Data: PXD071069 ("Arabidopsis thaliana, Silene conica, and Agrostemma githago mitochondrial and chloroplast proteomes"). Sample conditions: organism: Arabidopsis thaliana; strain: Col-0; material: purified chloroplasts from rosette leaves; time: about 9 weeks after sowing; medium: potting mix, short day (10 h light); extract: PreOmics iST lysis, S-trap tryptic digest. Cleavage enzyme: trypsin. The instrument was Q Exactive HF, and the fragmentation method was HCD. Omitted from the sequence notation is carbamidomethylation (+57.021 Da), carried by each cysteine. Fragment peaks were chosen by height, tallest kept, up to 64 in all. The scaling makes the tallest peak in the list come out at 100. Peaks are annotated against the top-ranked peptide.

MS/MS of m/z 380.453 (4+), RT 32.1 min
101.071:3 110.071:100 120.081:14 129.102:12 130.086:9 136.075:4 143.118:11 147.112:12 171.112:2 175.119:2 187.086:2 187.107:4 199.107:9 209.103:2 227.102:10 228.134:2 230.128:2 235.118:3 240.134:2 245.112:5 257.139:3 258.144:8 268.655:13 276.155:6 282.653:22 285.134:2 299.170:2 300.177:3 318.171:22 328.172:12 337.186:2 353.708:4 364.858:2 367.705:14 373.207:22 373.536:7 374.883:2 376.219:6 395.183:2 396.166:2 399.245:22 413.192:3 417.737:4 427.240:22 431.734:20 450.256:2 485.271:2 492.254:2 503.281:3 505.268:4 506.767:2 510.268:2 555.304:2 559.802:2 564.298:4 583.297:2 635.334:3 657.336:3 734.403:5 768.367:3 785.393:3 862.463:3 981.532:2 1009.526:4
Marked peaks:
ion	m/z
y_1+ +K	147.11
y_2+ +E	276.16
y_3+ +P	373.21
y_3++	187.11
y_4+ +H	510.27
y_5+ +F	657.34
y_6+ +Q	785.39
y_9+++ +HAV	364.86
b_3+ +RGN	328.17
b_4+ +V	427.24
b_5+ +H	564.30
b_5++	282.65
b_6+ +A	635.33
b_6++	318.17
b_7+ +V	734.40
b_7++	367.71
b_8+ +Q	862.46
b_8++	431.73
b_9+ +F	1009.53
b_9++	505.27
y_1-H2O+	129.10
y_1-NH3+	130.09
y_2-H2O+	258.14
y_4-H2O+	492.25
y_6-NH3+	768.37
a_3+	300.18
a_4+	399.25
a_9+	981.53
internal AV-CO	143.12
internal AV	171.11
internal PE-CO	199.11
internal HA	209.10
internal PE	227.10
internal VQ	228.13
internal HP	235.12
internal FH-CO	257.14
internal FH	285.13
internal AVQ	299.17
internal QFH	413.19
immonium Q	101.07
immonium H	110.07
immonium F	120.08
Leading candidate: RGNVHAVQFHPEK (high)
PTMs: none
Share of listed intensity explained: 85%
Cleavages seen: 10 of 12
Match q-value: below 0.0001
Order taken from the database: R1-N3